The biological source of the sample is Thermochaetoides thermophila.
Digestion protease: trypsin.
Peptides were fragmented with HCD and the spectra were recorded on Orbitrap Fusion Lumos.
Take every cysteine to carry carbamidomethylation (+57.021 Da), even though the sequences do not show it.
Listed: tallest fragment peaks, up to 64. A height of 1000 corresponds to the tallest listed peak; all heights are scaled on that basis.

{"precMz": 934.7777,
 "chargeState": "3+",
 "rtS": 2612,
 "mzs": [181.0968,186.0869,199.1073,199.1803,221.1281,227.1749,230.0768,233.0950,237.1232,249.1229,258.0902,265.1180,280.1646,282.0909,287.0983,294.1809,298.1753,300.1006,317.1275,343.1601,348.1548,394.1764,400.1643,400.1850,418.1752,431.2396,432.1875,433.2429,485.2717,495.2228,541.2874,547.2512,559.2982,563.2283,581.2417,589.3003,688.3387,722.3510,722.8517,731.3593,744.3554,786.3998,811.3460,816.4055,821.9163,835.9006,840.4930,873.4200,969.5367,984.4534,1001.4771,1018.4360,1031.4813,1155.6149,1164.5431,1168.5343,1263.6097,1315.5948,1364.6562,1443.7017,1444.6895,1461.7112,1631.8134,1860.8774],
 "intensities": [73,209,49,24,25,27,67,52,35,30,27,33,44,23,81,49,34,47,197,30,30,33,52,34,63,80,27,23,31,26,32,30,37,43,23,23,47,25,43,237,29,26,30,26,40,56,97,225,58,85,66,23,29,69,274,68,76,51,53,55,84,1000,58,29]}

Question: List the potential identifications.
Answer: NAMTYTFLNDGIPTVYQGQEQHFK
Certainty: near certain, 99%

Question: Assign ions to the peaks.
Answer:
m/z 181.0968: PT-H2O internal
m/z 186.0869: b2
m/z 199.1073: PT internal
m/z 221.1281: TF-CO internal
m/z 230.0768: ND internal
m/z 233.0950: MT internal
m/z 237.1232: TY-CO internal
m/z 249.1229: TF internal
m/z 265.1180: TY internal
m/z 280.1646: PTV-H2O internal
m/z 287.0983: NDG internal
m/z 294.1809: y2
m/z 298.1753: PTV internal
m/z 300.1006: b3-NH3
m/z 317.1275: b3
m/z 343.1601: LND internal
m/z 400.1643: b4-H2O
m/z 400.1850: LNDG internal
m/z 418.1752: b4
m/z 431.2396: y3
m/z 541.2874: y4-H2O
m/z 559.2982: y4
m/z 563.2283: b5-H2O
m/z 581.2417: b5
m/z 589.3003: PTVYQ internal
m/z 688.3387: y5
m/z 722.3510: y12-H2O++
m/z 722.8517: y12-NH3++
m/z 731.3593: y12++
m/z 811.3460: b7-H2O
m/z 816.4055: y6
m/z 873.4200: y7
m/z 984.4534: y8-NH3
m/z 1001.4771: y8
m/z 1164.5431: y9
m/z 1263.6097: y10
m/z 1364.6562: y11
m/z 1443.7017: y12-H2O
m/z 1444.6895: y12-NH3
m/z 1461.7112: y12
m/z 1631.8134: y14
m/z 1860.8774: y16

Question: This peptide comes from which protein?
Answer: alpha-amylase (CTHT_0020660, G0S3D9, Chaetomium thermophilum), residues 336 to 359.

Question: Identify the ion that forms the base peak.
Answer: m/z 1461.7112 = y12; the last 12 residues (PTVYQGQEQHFK), charge 1+.